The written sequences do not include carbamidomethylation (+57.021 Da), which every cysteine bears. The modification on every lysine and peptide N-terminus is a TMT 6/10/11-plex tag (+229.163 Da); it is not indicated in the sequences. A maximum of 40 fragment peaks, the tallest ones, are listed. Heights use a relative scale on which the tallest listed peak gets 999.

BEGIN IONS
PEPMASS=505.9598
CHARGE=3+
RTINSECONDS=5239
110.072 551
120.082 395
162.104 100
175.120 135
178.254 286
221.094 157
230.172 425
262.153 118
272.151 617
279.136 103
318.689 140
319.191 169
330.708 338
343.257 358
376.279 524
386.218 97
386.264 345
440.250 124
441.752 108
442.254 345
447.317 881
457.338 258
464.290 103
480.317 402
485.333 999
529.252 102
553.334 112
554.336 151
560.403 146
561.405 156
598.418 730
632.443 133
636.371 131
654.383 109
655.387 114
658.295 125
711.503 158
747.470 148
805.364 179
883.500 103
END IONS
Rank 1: VGVLIFENH(ox)SR (75%)
What each peak is:
| m/z | ion |
|---|---|
| 110.072 | H immonium |
| 120.082 | F immonium |
| 175.120 | y1 |
| 230.172 | whole tag |
| 262.153 | y2 |
| 386.264 | b2 |
| 457.338 | a3 |
| 485.333 | b3 |
| 529.252 | y4 |
| 598.418 | b4 |
| 658.295 | y5 |
| 711.503 | b5 |
| 805.364 | y6 |

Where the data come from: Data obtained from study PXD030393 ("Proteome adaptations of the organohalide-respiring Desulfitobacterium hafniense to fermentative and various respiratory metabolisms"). The sample was sourced from Desulfitobacterium hafniense DCB-2. Conditions of this sample: strain: DCB-2; material: cells; extract: OFF-Gel peptide fraction; fraction: 09. Proteolysis: trypsin. MS2 spectra: HCD, acquired on Orbitrap Fusion Lumos.